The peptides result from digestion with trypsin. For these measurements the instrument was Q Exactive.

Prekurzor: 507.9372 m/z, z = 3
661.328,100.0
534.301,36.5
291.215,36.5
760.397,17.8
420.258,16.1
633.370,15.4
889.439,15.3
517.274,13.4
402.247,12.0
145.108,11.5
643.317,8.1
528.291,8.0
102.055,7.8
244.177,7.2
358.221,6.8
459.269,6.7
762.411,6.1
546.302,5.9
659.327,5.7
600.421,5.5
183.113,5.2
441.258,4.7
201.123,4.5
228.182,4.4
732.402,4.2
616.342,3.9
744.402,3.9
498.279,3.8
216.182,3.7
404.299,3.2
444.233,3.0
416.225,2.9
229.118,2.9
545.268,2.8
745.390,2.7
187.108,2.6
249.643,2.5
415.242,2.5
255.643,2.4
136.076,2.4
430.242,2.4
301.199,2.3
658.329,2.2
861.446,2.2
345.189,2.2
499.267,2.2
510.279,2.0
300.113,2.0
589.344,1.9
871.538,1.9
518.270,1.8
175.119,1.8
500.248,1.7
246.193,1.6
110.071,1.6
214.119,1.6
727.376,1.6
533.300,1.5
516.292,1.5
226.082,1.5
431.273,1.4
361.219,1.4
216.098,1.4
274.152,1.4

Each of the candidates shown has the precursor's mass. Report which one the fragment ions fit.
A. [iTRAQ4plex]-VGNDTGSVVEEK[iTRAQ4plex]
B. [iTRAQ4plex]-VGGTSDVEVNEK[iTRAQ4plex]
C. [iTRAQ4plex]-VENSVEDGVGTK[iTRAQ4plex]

Option B.

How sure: near certain
Identified fragments:
* 291.215 = y1 +K[iTRAQ4plex]
* 420.258 = y2 +E
* 534.301 = y3 +N
* 633.370 = y4 +V
* 762.411 = y5 +E
* 244.177 = b1 +[iTRAQ4plex]-V
* 301.199 = b2 +G
* 358.221 = b3 +G
* 459.269 = b4 +T
* 546.302 = b5 +S
* 661.328 = b6 +D
* 760.397 = b7 +V
* 889.439 = b8 +E
* 402.247 = y2-18
* 516.292 = y3-18
* 517.274 = y3-17
* 616.342 = y4-17
* 744.402 = y5-18
* 745.390 = y5-17
* 441.258 = b4-18
* 528.291 = b5-18
* 643.317 = b6-18
* 216.182 = a1
* 431.273 = a4
* 732.402 = a7
* 861.446 = a8
* 201.123 = internal-VE-28
* 214.119 = internal-VN
* 216.098 = internal-GGT
* 229.118 = internal-VE
* 102.055 = immonium E
* 145.108 = tag ion